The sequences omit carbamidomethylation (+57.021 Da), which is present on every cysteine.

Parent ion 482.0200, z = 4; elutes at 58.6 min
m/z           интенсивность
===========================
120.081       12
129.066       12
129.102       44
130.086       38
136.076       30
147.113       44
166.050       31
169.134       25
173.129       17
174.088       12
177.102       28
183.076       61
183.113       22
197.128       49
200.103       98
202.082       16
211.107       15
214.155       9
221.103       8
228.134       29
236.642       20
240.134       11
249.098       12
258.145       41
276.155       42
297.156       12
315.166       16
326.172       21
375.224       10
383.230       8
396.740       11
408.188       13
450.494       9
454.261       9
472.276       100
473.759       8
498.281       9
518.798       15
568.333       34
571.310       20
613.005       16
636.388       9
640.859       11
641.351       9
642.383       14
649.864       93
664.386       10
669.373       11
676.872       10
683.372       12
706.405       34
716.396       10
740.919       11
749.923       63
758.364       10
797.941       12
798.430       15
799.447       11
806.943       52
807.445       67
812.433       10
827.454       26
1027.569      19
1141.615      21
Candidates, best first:
1. AQINSLYVRHTGLPVEK 0.99
Calculated mass: 1924.0530 Da | Precursor error: -1.1 ppm | Share of listed intensity explained: 74% | Bonds covered: 12 of 16 | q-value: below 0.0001 | Species: Trichoplusia ni
What each peak is: {"y1-H2O": 129.102, "y1-NH3": 130.086, "Y immonium": 136.076, "y1": 147.113, "int(PV-CO)": 169.134, "int(NS-CO)": 174.088, "b2-NH3": 183.076, "int(PV)": 197.128, "b2": 200.103, "int(NS)": 202.082, "int(IN)": 228.134, "y4^2": 236.642, "y2-H2O": 258.145, "y2": 276.155, "int(INS-H2O)": 297.156, "int(INS)": 315.166, "int(PVE)": 326.172, "y3": 375.224, "y4-H2O": 454.261, "y4": 472.276, "y9^2": 518.798, "y10^2": 568.333, "y11-H2O^2": 640.859, "y11-NH3^2": 641.351, "y6": 642.383, "y11^2": 649.864, "y12^2": 706.405, "y13-H2O^2": 740.919, "y13^2": 749.923, "y14-H2O^2": 797.941, "y14-NH3^2": 798.430, "y14^2": 806.943, "y14^2 13C": 807.445, "b9-H2O": 1027.569}

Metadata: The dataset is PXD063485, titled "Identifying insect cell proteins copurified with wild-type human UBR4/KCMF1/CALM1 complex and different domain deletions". This sample is of Trichoplusia ni origin. Recorded for this sample: strain: High Five cells; material: purified recombinant human UBR4/KCMF1/CALM1 complex with copurified insect proteins; extract: HisTrap affinity and size-exclusion purification. Enzyme used for proteolysis: trypsin. Tandem mass spectra were obtained on Orbitrap Exploris 480 by means of HCD fragmentation.